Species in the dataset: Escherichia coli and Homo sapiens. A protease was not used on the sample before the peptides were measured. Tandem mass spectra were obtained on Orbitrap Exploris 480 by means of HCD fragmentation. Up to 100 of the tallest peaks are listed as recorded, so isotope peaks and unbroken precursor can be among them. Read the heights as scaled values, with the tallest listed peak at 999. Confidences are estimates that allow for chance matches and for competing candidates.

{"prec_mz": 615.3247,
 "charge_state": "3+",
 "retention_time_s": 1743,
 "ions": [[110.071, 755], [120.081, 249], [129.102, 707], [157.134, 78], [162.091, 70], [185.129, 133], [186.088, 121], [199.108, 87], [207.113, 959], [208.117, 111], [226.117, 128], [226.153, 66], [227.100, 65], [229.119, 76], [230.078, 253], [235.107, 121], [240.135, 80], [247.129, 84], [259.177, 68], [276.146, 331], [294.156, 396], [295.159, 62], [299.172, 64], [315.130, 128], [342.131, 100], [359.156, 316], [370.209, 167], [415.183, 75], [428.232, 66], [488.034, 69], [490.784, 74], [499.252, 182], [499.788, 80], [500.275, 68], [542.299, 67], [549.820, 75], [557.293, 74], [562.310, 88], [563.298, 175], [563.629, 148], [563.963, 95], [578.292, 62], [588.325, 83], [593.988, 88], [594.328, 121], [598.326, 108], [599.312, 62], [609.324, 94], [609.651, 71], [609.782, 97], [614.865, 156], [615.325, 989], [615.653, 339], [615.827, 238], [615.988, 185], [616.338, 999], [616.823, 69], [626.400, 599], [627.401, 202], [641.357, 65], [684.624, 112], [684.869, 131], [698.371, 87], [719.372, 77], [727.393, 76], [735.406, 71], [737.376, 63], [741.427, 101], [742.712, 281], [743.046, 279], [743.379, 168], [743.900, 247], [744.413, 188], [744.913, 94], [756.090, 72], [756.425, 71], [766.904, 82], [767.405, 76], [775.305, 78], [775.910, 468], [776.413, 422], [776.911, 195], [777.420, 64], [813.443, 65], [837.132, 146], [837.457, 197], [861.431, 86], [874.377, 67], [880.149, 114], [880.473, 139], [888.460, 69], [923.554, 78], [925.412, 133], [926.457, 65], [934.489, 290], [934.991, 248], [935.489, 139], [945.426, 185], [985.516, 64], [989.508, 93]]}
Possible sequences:
* GVHPKQAHTM[Oxidation]DPQLRL - 90%
Mods: oxidation on M10 | Precursor mass error: -0.0 ppm | Explained intensity: 39% | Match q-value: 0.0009 | Taxon: Homo sapiens | Observed mass: 1842.952 Da | Residues the ladder does not order: G1-V2, K5-Q6, A7-H8, P12-L16
Annotation: y5+ at 626.40, y6+ at 741.43, y7+ at 888.46, y8+ at 989.51, y10++ at 599.31, y12++ at 727.39, y13++ at 775.91, y14+++ at 563.30, b3+ at 294.16, b8++ at 428.23, b11++ at 609.78, y13-H2O++ at 766.90, b3-H2O+ at 276.15, a2+ at 129.10, prec-CH4SO+++ at 593.99, prec-H2O+++ at 609.32, prec-NH3+++ at 609.65, prec+++ at 615.33, internal PKQAH at 562.31, H immonium at 110.07, b3+ iso1 at 295.16, y14+++ iso1 at 563.63, y14+++ iso2 at 563.96, prec-CH4SO+++ iso1 at 594.33, y5+ iso1 at 627.40, y13-H2O++ iso1 at 767.41, y13++ iso1 at 776.41, y13++ iso2 at 776.91